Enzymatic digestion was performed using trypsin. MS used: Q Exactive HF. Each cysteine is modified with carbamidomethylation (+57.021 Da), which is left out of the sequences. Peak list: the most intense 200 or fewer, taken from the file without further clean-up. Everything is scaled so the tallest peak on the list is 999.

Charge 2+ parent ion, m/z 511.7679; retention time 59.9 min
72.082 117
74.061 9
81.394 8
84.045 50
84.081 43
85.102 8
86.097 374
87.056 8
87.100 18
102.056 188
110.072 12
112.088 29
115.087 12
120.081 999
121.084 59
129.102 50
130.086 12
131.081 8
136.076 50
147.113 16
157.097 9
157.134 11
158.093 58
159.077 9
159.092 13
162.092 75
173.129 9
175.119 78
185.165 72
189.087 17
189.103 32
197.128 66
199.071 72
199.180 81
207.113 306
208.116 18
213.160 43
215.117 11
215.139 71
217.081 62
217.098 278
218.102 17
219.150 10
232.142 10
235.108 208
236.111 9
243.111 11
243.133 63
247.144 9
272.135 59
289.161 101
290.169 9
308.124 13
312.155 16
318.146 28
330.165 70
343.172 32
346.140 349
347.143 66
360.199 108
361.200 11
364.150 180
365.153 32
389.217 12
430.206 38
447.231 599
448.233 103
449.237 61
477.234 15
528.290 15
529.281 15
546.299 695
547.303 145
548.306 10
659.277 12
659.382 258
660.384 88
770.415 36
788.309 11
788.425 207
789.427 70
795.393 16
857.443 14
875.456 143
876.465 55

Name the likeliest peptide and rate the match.
FSEIVSAGGR
Posterior probability: 99%

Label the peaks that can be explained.
y1 at 175.119, y2 at 232.142, y3 at 289.161, y4 at 360.199, y5 at 447.231, y6 at 546.299, y7 at 659.382, y8 at 788.425, y9 at 875.456, b2 at 235.108, b3 at 364.150, b4 at 477.234, y1-NH3 at 158.093, y2-NH3 at 215.117, y3-NH3 at 272.135, y4-NH3 at 343.172, y5-NH3 at 430.206, y6-H2O at 528.290, y8-H2O at 770.415, y9-H2O at 857.443, b2-H2O at 217.098, b3-H2O at 346.140, a2 at 207.113, a4 at 449.237, int SA-CO at 131.081, int SA at 159.077, int IV-CO at 185.165, int SE-CO at 189.087, int SE-H2O at 199.071, int IV at 213.160, int EI-CO at 215.139, int SE at 217.081, int EI at 243.133, int SEI-H2O at 312.155, int SEI at 330.165, immonium V at 72.082, immonium E-H2O at 84.045, immonium L/I at 86.097, immonium E at 102.056, immonium R-NH3 at 112.088, immonium F at 120.081, immonium L/I isotope at 87.100, immonium F isotope at 121.084, a2 isotope at 208.116, b2-H2O isotope at 218.102, b2 isotope at 236.111, b3-H2O isotope at 347.143, y4 isotope at 361.200, b3 isotope at 365.153, y5 isotope at 448.233, y6 isotope at 547.303, y6 2nd isotope at 548.306, y7 isotope at 660.384, y8 isotope at 789.427, y9 isotope at 876.465

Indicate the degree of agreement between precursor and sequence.
Computed m/z 511.7669, giving +1.9 ppm error.

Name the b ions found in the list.
b2, b3 and b4.

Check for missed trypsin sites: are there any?
No, none.

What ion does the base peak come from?
The peak at m/z 120.081 belongs to immonium F, i.e. the immonium ion of phenylalanine.